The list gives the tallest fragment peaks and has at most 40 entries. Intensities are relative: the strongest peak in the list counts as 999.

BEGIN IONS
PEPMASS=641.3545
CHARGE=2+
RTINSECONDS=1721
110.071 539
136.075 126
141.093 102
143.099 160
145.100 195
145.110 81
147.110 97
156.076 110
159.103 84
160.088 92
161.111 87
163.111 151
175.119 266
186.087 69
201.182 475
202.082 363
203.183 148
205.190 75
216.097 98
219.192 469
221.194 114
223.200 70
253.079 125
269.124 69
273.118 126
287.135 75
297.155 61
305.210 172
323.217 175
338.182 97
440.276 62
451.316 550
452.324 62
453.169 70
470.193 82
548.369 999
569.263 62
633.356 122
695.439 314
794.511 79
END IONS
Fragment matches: y1 +K[iTRAQ8plex] 451.316 | y2 +P 548.369 | y3 +F 695.439 | y4 +V 794.511 | b2 +SN 202.082 | b3 +A 273.118 | b5-H2O 470.193 | b6-H2O 569.263 | int(ANT-H2O) 269.124 | int(ANT) 287.135 | whole tag 305.210
ID: SNANTVFPK[iTRAQ8plex]
Estimated probability: 99%
Elemental formula: C50[13C]7H92N15[15N]O17
Calculated mass: 1280.7032 Da
Precursor mass error: -6.8 ppm
Matched intensity: 40%
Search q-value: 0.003
From protein: 26S proteasome non-ATPase regulatory subunit 12 (C7M84_022494, A0A3R7PVZ7)
Protein's organism: Penaeus vannamei
Measured neutral mass: 1280.694 Da

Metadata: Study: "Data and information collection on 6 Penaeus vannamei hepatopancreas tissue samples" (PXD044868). Taxonomy: Penaeus vannamei. Experimental condition: material: hepatopancreas; treatment: white spot syndrome virus infection; time: 12 h post infection. Cleavage enzyme: trypsin. For these measurements the instrument was Q Exactive HF.